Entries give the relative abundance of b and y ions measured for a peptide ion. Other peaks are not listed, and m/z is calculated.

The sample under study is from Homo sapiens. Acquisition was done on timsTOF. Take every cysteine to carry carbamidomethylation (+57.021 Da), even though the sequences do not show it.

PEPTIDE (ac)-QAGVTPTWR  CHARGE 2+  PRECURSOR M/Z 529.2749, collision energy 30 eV
361.198,14 (y2)
462.246,17 (y3)
559.299,100 (y4)
596.304,19 (b6)
759.415,14 (y6)
816.436,17 (y7)

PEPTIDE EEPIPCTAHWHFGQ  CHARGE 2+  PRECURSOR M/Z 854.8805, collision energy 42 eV
259.092,87 (b2)
351.166,74 (y3)
356.145,100 (b3)
469.229,66 (b4)
488.225,94 (y4)
566.282,18 (b5)
674.305,41 (y5)
827.360,10 (b7)
983.448,34 (y8)
1143.479,24 (y9)
1240.532,34 (y10)

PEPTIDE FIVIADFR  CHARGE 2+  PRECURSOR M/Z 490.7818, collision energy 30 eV
261.160,34 (b2)
322.187,51 (y2)
437.214,37 (y3)
508.251,51 (y4)
621.336,100 (y5)
720.404,90 (y6)
833.488,45 (y7)

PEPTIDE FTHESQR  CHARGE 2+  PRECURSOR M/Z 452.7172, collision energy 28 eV
249.123,43 (b2)
386.182,37 (b3)
390.210,57 (y3)
519.252,80 (y4)
656.311,100 (y5)
757.359,48 (y6)

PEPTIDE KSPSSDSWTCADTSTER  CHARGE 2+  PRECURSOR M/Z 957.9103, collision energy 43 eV
492.241,100 (y4)
593.289,42 (y5)
689.310,89 (b7)
708.316,43 (y6)
939.384,58 (y8)
1313.543,67 (y11)

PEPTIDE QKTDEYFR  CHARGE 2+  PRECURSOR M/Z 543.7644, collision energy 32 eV
175.119,31 (y1)
322.187,46 (y2)
485.251,51 (y3)
614.293,66 (y4)
729.320,62 (y5)
765.341,43 (b6)
830.368,100 (y6)
958.463,13 (y7)

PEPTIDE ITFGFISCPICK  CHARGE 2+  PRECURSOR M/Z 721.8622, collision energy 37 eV
307.143,48 (y2)
362.207,44 (b3)
419.229,30 (b4)
420.228,32 (y3)
517.280,100 (y4)
566.297,43 (b5)
677.311,27 (y5)
764.343,58 (y6)
877.427,39 (y7)
926.444,32 (b8)
1024.495,42 (y8)
1081.517,31 (y9)
1228.585,12 (y10)
1329.633,13 (y11)

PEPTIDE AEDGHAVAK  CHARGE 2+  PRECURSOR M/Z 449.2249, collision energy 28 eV
316.114,42 (b3)
388.255,37 (y4)
510.194,29 (b5)
525.314,67 (y5)
581.231,95 (b6)
582.336,14 (y6)
680.300,49 (b7)
697.363,100 (y7)
751.337,58 (b8)
826.405,18 (y8)

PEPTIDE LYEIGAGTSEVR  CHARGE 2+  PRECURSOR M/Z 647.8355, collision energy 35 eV
277.155,20 (b2)
406.197,30 (b3)
490.262,24 (y4)
591.310,23 (y5)
647.340,15 (b6)
648.331,100 (y6)
719.368,57 (y7)
776.390,79 (y8)
889.474,68 (y9)
1018.516,55 (y10)
1120.552,16 (b11)
1181.580,23 (y11)

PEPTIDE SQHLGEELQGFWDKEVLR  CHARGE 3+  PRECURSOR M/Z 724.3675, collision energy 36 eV
353.157,87 (b3)
387.271,92 (y3)
466.241,79 (b4)
516.314,98 (y4)
540.259,22 (b10^2)
575.306,71 (y9^2)
644.409,38 (y5)
759.436,67 (y6)
853.431,48 (y14^2)
909.973,79 (y15^2)
942.450,73 (b16^2)
945.515,100 (y7)
978.502,87 (y16^2)
1042.532,51 (y17^2)
1149.605,24 (y9)

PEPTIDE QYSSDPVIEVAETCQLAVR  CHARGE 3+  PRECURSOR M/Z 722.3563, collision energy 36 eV
292.129,64 (b2)
466.193,88 (b4)
586.367,62 (y5)
746.398,56 (y6)
777.341,87 (b7)
847.445,100 (y7)
976.488,13 (y8)
1047.525,56 (y9)